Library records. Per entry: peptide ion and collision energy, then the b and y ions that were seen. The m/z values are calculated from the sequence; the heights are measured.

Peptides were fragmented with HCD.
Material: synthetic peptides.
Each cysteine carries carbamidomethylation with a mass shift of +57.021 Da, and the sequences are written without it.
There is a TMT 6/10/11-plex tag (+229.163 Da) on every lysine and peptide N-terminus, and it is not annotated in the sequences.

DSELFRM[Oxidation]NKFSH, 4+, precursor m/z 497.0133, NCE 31
156.077	88	y1
243.109	18	y2
345.197	6	b1
432.229	6	b2
475.594	12	y9+++
532.625	12	b9+++
561.272	24	b3
581.648	35	b10+++
610.659	100	b11+++

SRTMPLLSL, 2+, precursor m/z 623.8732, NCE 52
132.102	75	y1
219.134	56	y2
353.199	36	b4++
401.726	100	b5++
458.268	19	b6++
473.303	31	b2
558.326	44	b8++
574.351	22	b3
705.392	31	b4
802.444	19	b5
915.528	11	b6

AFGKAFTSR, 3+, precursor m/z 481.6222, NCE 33
175.119	60	y1
301.207	20	b1
431.781	20	b4++
467.300	100	b5++
498.295	20	y7++
540.834	70	b6++
571.830	40	y8++
591.358	60	b7++
634.874	60	b8++

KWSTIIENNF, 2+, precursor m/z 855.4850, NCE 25
166.086	2	y1
280.129	14	y2
394.172	14	y3
523.215	10	y4
537.839	57	b5++
587.428	14	b1
594.381	68	b6++
636.299	9	y5
658.903	84	b7++
715.924	77	b8++
749.383	2	y6
772.945	100	b9++
860.539	6	b3
961.587	9	b4
1074.671	18	b5
1123.542	2	y9
1187.755	18	b6
1316.798	14	b7
1430.841	4	b8

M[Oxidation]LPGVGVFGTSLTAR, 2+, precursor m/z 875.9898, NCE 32
175.119	12	y1
246.156	3	y2
347.204	2	y3
377.206	37	b1
460.288	2	y4
490.290	40	b2
547.320	4	y5
631.349	9	y13++
644.364	2	b4
648.367	2	y6
687.891	5	y14++
705.389	6	y7
743.432	9	b5
800.454	3	b6
852.457	9	y8
899.522	8	b7
951.526	3	y9
1008.547	23	y10
1046.591	3	b8
1103.612	1	b9
1107.616	3	y11
1164.637	7	y12
1204.660	2	b10
1261.690	100	y13
1291.692	1	b11
1374.774	19	y14
1505.823	1	b13
1576.861	1	b14

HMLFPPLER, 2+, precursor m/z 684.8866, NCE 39
175.119	57	y1
304.162	5	y2
367.229	60	b1
379.715	11	b4++
417.246	2	y3
428.241	7	b5++
498.270	55	b2
514.298	7	y4
533.309	1	b7++
611.354	100	b3
758.422	70	b4
855.475	1	b5
871.504	22	y7
1002.544	36	y8
1065.612	1	b7

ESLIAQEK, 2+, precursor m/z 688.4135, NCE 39
359.213	85	b1
376.276	88	y1
446.245	78	b2
505.318	39	y2
559.329	100	b3
633.377	32	y3
672.413	71	b4
704.414	73	y4
743.450	34	b5
817.498	27	y5
871.509	19	b6
930.582	10	y6
1000.551	16	b7
1017.614	22	y7

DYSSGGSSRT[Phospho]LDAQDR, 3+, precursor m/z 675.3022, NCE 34
175.119	79	y1
290.146	5	y2
345.197	18	b1
418.204	5	y3
489.242	100	y4
508.260	9	b2
563.770	30	b9++
595.292	9	b3
604.269	26	y5
654.277	10	b10++
682.325	10	b4
717.353	34	y6
739.346	5	b5
768.332	48	b12++
796.367	14	b6
803.851	4	b13++
867.880	9	b14++
883.399	6	b7
925.394	23	b15++
970.432	5	b8